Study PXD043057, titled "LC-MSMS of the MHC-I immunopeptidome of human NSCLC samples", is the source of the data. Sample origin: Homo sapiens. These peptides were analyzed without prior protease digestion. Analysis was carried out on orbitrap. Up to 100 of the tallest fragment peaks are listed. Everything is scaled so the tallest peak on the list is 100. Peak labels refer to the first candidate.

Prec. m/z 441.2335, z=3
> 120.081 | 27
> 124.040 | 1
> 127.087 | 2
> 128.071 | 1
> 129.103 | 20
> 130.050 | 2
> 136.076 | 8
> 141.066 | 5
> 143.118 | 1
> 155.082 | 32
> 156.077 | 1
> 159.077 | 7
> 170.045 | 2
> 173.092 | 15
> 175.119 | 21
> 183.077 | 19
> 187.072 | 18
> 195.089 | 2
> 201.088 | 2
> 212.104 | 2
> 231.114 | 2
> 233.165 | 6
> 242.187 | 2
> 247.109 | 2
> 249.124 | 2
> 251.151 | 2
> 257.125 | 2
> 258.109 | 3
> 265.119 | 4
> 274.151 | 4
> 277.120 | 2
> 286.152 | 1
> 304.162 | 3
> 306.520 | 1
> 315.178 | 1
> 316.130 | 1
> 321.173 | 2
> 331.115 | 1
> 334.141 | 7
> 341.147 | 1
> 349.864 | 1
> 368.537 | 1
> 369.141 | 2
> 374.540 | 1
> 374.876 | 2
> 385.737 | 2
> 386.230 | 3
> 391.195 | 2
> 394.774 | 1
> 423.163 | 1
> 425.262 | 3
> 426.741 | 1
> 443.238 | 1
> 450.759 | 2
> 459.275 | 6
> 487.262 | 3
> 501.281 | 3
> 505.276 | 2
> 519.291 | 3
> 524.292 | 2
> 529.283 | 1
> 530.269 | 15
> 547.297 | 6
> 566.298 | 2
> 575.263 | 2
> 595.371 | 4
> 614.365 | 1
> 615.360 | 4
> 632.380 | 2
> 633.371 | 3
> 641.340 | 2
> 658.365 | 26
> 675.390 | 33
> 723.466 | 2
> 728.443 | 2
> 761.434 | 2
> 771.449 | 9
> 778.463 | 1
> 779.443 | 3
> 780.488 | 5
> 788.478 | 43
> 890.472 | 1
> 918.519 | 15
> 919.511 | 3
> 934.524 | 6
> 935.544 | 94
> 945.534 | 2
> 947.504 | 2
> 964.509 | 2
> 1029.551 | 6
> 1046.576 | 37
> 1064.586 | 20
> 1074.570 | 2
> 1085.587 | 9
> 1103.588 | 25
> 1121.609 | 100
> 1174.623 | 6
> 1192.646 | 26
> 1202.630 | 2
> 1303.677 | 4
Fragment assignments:
- y1, 175.119
- y2, 304.162
- y4, 547.297
- y4++, 274.151
- y5, 675.390
- y6, 788.478
- y7, 935.544
- y8, 1064.586
- y9, 1121.609
- y9+++, 374.540
- y10, 1192.646
- b2, 201.088
- b3, 258.109
- y2-H2O, 286.152
- y3-NH3, 443.238
- y4-H2O, 529.283
- y4-NH3, 530.269
- y5-NH3, 658.365
- y6-NH3, 771.449
- y6-H2O++, 385.737
- y6-NH3++, 386.230
- y7-NH3, 918.519
- y7-H2O++, 459.275
- y8-H2O, 1046.576
- b2-H2O, 183.077
- b4-H2O, 369.141
- a2, 173.092
- GE-CO internal, 159.077
- GE internal, 187.072
- LK internal, 242.187
- EF-CO internal, 249.124
- EF internal, 277.120
- GEF-H2O internal, 316.130
- GEF internal, 334.141
- KSRE internal, 501.281
- imm(F), 120.081
Peptide: EAGEFLKSRER
How sure: secure, 99%
Molecular formula: C56H92N18O19 | Calculated monoisotopic mass: 1320.6786 Da | Precursor mass error: +0.0 ppm | Bonds covered: 9 of 10 | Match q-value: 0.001 | Protein match: 182 kDa tankyrase-1-binding protein (TNKS1BP1, Q9C0C2) | Position in protein: 1264-1274 | Protein's organism: Homo sapiens | Order not shown by the fragments: S8-R9